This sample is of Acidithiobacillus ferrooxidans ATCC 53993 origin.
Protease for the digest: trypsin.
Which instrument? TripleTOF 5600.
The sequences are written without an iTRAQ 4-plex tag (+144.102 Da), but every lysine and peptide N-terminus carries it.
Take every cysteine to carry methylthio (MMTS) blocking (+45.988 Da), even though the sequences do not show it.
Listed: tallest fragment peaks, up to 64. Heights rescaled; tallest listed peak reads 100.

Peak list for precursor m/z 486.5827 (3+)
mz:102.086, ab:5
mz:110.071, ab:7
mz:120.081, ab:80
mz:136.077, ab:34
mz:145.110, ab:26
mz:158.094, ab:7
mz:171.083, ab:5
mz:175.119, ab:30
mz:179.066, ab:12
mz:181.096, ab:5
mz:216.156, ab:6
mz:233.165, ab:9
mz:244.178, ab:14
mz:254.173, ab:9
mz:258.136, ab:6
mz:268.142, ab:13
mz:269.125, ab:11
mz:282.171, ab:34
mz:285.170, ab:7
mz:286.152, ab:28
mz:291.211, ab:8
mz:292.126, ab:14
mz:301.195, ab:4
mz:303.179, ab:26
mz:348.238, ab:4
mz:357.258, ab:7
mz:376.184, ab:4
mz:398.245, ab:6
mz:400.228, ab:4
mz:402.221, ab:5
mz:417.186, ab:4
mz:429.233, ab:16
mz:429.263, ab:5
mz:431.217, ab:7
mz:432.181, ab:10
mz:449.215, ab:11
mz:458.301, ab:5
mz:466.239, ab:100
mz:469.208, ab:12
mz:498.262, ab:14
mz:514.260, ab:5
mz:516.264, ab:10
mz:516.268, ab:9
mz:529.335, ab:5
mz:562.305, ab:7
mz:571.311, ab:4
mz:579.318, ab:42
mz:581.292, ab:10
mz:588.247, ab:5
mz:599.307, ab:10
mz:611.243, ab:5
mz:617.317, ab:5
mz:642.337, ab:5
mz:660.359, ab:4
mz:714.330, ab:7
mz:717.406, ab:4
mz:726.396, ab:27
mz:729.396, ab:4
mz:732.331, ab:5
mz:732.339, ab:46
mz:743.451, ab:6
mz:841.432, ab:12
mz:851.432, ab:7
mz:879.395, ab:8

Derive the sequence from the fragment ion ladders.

Precursor at m/z 486.5827 and 3+, hence neutral mass 1456.726 Da.

The y series is read from the C-terminus and starts from water plus a proton (19.018):
y1 175.119: +156.101 = R
y2 303.179: +128.060 = Q
y3 466.239: +163.060 = Y
y4 579.318: +113.079 = L/I
y5 726.396: +147.078 = F
y6 841.432: +115.036 = D
From: last y ion; to: whole peptide (MH+); difference: 616.30 = a gap of unknown composition

b series (read from the N-terminus; start 1.007, a proton):
b1 282.171: +281.164 = H with the terminal +144.10
b2 429.233: +147.062 = F
b3 516.268: +87.035 = S
b4 617.317: +101.049 = T
b5 732.339: +115.022 = D
b6 879.395: +147.056 = F

It matches HFSTDFLYQR, which is 1456.722 Da by calculation. These steps cannot tell L from I.

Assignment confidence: secure, 99%
Explained peaks: y1 175.119, y2 303.179, y3 466.239, y4 579.318, y5 726.396, y6 841.432, b1 282.171, b2 429.233, b3 516.268, b4 617.317, b5 732.339, b6 879.395, y1-NH3 158.094, y2-H2O 285.170, y2-NH3 286.152, y3-NH3 449.215, y4-NH3 562.305, b3-H2O 498.262, b4-H2O 599.307, b5-H2O 714.330, a1 254.173, int. DFL 376.184, H immonium 110.071, F immonium 120.081, Y immonium 136.077, cleaved tag 145.110